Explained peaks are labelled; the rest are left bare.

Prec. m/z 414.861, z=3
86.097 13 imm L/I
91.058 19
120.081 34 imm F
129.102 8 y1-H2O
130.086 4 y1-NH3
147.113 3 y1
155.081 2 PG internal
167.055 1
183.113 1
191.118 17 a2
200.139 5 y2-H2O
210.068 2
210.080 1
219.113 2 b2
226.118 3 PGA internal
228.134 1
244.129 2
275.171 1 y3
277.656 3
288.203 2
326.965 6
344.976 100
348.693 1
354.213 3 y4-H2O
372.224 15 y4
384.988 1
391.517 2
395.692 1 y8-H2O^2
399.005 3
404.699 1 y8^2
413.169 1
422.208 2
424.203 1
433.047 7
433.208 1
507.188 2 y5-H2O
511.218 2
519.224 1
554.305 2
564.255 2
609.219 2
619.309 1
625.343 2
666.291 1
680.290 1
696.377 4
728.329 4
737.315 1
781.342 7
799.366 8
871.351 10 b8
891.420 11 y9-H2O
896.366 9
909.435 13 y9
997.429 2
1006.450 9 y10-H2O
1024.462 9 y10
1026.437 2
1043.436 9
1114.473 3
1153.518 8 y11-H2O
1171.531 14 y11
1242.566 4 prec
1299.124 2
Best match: AFDTGLIDPGAK with a calcium ion in place of two protons (+37.947 Da) (unlocalised) - very likely
Species: Nitrososphaera viennensis

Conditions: Material from Nitrososphaera viennensis EN76 was analysed. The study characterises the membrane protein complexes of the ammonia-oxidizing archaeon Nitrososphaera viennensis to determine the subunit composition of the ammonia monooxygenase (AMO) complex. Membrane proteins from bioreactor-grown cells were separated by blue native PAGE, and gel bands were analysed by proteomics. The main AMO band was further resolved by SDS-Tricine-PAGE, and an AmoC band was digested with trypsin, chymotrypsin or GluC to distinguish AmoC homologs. Experimental condition: strain: EN76; material: membrane fraction; medium: freshwater medium with ammonium chloride and pyruvate; setting: continuous bioreactor culture; extract: n-dodecyl-beta-D-maltoside solubilised membrane proteins, gel bands. enzyme=trypsin. Spectra from Q Exactive HF. Peaks come from MaxQuant's processed lists, in which most multiply charged fragments are given as 1+.